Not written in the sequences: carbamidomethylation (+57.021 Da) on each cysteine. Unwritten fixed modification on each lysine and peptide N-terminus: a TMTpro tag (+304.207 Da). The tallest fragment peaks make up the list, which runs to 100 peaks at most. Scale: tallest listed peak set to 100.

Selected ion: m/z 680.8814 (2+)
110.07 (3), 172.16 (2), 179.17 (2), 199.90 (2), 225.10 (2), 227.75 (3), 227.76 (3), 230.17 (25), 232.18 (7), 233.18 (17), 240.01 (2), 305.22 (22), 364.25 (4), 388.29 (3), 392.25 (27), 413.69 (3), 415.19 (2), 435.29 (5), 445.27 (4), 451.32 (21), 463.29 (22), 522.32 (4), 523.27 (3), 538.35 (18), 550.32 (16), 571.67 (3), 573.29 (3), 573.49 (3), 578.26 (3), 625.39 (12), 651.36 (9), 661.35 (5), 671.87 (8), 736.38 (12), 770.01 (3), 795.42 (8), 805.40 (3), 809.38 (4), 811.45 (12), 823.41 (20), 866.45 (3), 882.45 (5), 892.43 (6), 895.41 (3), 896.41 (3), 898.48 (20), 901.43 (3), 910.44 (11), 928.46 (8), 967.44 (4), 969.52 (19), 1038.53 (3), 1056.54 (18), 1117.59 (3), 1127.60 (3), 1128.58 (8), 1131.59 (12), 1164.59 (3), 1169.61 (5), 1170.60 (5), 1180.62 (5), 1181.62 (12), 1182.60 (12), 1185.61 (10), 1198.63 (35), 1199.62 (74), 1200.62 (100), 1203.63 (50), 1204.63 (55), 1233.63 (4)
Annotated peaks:
451.32 → y(1)
538.35 → y(2)
625.39 → y(3)
811.45 → y(5)
898.48 → y(6)
969.52 → y(7)
392.25 → b(1)
463.29 → b(2)
550.32 → b(3)
736.38 → b(5)
823.41 → b(6)
910.44 → b(7)
445.27 → b(2)-H2O
661.35 → b(4)-H2O
805.40 → b(6)-H2O
892.43 → b(7)-H2O
364.25 → a(1)
435.29 → a(2)
522.32 → a(3)
795.42 → a(6)
882.45 → a(7)
671.87 → parent-H2O^2+
305.22 → cleaved tag
ID: SASEGSSK
P(correct): 0.99
PTMs: only the fixed ones; Elemental formula: C44[13C]14H99N11[15N]4O21; Intensity explained: 34%; Bond coverage: 6 of 7; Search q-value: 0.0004; Source protein: ATP-dependent clpX-like chaperone, mitochondrial (CLPX, O76031); Position in protein: 82-89; Protein's organism: Homo sapiens; Precursor neutral mass: 1359.748 Da; Order not shown by the fragments: E4-G5

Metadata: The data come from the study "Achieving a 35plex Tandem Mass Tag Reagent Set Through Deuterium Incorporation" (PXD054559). The biological material was derived from Homo sapiens. The sample: material: cells. Peptides were produced with trypsin as the protease. Fragment ions were generated by HCD.